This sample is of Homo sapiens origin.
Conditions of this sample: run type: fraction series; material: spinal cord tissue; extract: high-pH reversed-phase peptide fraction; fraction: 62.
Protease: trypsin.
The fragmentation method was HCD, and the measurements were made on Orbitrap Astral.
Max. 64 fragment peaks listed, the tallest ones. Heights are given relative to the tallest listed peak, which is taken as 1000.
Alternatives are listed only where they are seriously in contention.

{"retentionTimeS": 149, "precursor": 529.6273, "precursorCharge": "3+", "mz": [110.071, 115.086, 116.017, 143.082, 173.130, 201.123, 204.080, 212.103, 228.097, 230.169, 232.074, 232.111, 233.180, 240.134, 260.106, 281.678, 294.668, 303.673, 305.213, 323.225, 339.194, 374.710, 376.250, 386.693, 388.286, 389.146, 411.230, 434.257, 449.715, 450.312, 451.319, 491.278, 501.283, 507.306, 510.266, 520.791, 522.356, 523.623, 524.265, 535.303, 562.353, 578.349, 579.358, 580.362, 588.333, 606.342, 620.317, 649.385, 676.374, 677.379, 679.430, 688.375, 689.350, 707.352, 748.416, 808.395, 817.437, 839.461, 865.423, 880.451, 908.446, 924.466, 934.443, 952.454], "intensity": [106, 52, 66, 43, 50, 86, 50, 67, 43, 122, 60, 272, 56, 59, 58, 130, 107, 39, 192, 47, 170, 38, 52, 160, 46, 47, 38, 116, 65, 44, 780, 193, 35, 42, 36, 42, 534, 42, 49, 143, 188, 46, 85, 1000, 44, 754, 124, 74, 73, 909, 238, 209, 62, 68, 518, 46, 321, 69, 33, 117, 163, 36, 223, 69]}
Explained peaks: y1 +K[TMTpro] (451.319), y2 +E (580.362), y3 +V (679.430), y4 +C[Carbamidomethyl] (839.461), b1 +[TMTpro]-E (434.257), b2 +T (535.303), b3 +A (606.342), b4 +A (677.379), b5 +A (748.416), b6 +C[Carbamidomethyl] (908.446), y2-H2O (562.353), y2-H2O++ (281.678), y4-H2O++ (411.230), b3-H2O (588.333), a2 (507.306), a3 (578.349), a4 (649.385), a6 (880.451), p-H2O+++ (523.623), int(AA-CO) (115.086), int(AA) (143.082), int(AC[Carbamidomethyl]-CO) (204.080), int(AC[Carbamidomethyl]) (232.074), int(C[Carbamidomethyl]V-CO) (232.111), int(C[Carbamidomethyl]V) (260.106), int(C[Carbamidomethyl]VE) (389.146), tag ion (305.213)
Best hit: [TMTpro]-ETAAAC[Carbamidomethyl]VEK[TMTpro], 99%
Modified residues: a TMTpro tag on the N-terminus, carbamidomethylation on C6 and a TMTpro tag on K9
Precursor error: -1.9 ppm
Matched intensity: 63%
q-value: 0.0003
Observed mass: 1585.860 Da
Order not shown by the fragments: none